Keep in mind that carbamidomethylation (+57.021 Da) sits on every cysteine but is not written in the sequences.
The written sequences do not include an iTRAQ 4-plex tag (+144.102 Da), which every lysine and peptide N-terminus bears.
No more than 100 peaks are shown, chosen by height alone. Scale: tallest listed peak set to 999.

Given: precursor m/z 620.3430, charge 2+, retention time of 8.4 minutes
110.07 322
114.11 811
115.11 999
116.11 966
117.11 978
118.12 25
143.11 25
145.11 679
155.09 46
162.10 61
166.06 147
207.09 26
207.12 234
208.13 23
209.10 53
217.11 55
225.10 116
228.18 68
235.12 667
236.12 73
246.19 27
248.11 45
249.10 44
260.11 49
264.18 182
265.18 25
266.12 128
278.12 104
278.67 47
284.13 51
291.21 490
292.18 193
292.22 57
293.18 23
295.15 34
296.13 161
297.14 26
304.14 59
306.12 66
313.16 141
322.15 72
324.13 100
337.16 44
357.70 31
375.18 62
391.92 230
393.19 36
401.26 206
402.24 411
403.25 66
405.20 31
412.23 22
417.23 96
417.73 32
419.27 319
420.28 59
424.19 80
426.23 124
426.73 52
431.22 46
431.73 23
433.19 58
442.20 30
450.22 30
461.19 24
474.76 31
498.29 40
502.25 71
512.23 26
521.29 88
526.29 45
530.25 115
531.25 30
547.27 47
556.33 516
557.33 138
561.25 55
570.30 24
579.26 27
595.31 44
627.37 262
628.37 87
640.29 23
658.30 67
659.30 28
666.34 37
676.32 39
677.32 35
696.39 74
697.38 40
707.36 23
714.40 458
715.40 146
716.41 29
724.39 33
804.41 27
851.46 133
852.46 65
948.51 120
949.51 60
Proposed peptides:
  FPHSAHQK 99%
PTMs: only the fixed ones
Molecular formula: C51[13C]6H86N16[15N]2O13
Theoretical neutral mass: 1238.6764 Da
Precursor mass error: -4.0 ppm
Explained intensity: 85%
Protein match: Large ribosomal subunit protein eL14 (RPL14, P50914)
Protein positions: 64-71
Peak annotations: 110.07 [imm. H], 114.11 [reporter ion], 115.11 [reporter ion], 116.11 [reporter ion], 117.11 [reporter ion], 118.12 [reporter ion M+1], 145.11 [intact tag], 207.09 [HS-H2O internal], 207.12 [PH-CO internal], 208.13 [PH-CO internal M+1], 209.10 [AH internal], 225.10 [HS internal], 235.12 [PH internal], 236.12 [PH internal M+1], 264.18 [a1], 265.18 [a1 M+1], 266.12 [HQ internal], 278.12 [HSA-H2O internal], 291.21 [y1], 292.18 [b1], 292.22 [y1 M+1], 293.18 [b1 M+1], 296.13 [HSA internal], 297.14 [HSA internal M+1], 304.14 [PHS-H2O internal], 322.15 [PHS internal], 337.16 [AHQ internal], 357.70 [y5^2], 393.19 [PHSA internal], 401.26 [y2-H2O], 402.24 [y2-NH3], 403.25 [y2-NH3 M+1], 417.23 [y6-H2O^2], 417.73 [y6-H2O^2 M+1], 419.27 [y2], 420.28 [y2 M+1], 424.19 [SAHQ internal], 426.23 [y6^2], 426.73 [y6^2 M+1], 433.19 [HSAH internal], 474.76 [y7^2], 498.29 [a3], 526.29 [b3], 530.25 [PHSAH internal], 531.25 [PHSAH internal M+1], 556.33 [y3], 557.33 [y3 M+1], 595.31 [b4-H2O], 627.37 [y4], 628.37 [y4 M+1], 658.30 [PHSAHQ internal], 659.30 [PHSAHQ internal M+1], 666.34 [b5-H2O], 696.39 [y5-H2O], 697.38 [y5-NH3], 714.40 [y5], 715.40 [y5 M+1], 716.41 [y5 M+2], 851.46 [y6], 852.46 [y6 M+1], 948.51 [y7], 949.51 [y7 M+1]

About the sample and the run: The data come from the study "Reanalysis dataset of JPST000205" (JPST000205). organism=Homo sapiens. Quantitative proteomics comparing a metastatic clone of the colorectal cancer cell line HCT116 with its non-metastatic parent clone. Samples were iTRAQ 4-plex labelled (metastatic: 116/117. Experimental condition: strain: HCT116; material: cells; health: colorectal cancer; itraq mix: metastatic clone (116, 117) vs non-metastatic parent clone (114, 115). Peptides were generated by digestion with trypsin. Tandem mass spectra were obtained on LTQ Orbitrap Velos.